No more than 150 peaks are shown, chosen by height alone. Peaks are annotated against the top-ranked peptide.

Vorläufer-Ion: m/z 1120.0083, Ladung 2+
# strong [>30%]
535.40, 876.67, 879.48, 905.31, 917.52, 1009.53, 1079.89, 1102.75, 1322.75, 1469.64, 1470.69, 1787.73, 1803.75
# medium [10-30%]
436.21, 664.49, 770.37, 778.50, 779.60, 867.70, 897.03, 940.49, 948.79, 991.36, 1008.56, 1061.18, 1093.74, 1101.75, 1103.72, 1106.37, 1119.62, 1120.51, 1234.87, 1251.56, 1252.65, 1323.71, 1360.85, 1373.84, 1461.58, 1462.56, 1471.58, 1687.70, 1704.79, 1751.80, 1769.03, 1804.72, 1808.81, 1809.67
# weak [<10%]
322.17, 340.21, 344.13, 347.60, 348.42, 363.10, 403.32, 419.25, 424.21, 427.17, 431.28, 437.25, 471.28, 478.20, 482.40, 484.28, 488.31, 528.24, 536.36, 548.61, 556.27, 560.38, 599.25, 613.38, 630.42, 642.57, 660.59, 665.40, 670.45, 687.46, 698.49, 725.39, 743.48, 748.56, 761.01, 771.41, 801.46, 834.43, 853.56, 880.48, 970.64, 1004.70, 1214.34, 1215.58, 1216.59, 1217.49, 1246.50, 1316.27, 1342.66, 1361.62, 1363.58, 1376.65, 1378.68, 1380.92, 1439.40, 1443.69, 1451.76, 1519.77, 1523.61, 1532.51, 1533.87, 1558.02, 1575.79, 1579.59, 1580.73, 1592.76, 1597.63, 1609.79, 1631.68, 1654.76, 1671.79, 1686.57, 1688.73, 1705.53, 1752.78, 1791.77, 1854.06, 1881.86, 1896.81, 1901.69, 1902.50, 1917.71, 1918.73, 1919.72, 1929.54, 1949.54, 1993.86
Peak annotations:
  322.17 y2 +FR
  436.21 y3 +N
  535.40 y4 +V
  664.49 y5 +E
  778.50 y6 +N
  879.48 y7 +T
  1008.56 y8 +E
  1251.56 y10 +EN
  1322.75 y11 +A
  1469.64 y12 +F
  1597.63 y13 +Q
  1654.76 y14 +G
  1751.80 y15 +P
  876.67 y15^2
  1808.81 y16 +G
  905.31 y16^2
  948.79 y17^2 +S
  344.13 b3 +[Formyl]-AML
  431.28 b4 +S
  488.31 b5 +G
  642.57 b7 +PG
  770.37 b8 +Q
  917.52 b9 +F
  1360.85 b13
  1461.58 b14 +T
  1575.79 b15 +N
  1704.79 b16 +E
  1803.75 b17 +V
  419.25 y3-17
  1451.76 y12-18
  1580.73 y13-17
  867.70 y15-18^2
  1791.77 y16-17
  970.64 b10-18
  1342.66 b13-18
  1443.69 b14-18
  1687.70 b16-17
  403.32 a4
  437.25 y3 iso1
  536.36 y4 iso1
  665.40 y5 iso1
  771.41 b8 iso1
  779.60 y6 iso1
  880.48 y7 iso1
  1252.65 y10 iso1
  1323.71 y11 iso1
  1462.56 b14 iso1
  1470.69 y12 iso1
  1688.73 b16-17 iso1
  1752.78 y15 iso1
  1804.72 b17 iso1
  1809.67 y16 iso1
Plausible peptides:
1. [Formyl]-AMLSGPGQFAENETNEVNFR (confidence 0.90)
Modified residues: formylation on the N-terminus
Chemical formula: C95H143N27O34S
Calculated monoisotopic mass: 2238.0011 Da
Mass error: +0.4 ppm
Protein match: Elongin-C (ELOC, Q15369)
Location: 44-63
Observed mass: 2238.002 Da
Order not shown by the fragments: A1-L3, E11-N12, F19-R20

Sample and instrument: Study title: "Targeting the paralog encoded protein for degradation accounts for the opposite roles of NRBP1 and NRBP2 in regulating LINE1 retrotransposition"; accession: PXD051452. Sampled organism(s): Homo sapiens. Sample conditions: strain: MCF-7; material: cells; extract: immunoprecipitate, in-gel trypsin digest. Peptides were produced with trypsin as the protease. Fragment tolerance: 0.5 m/z.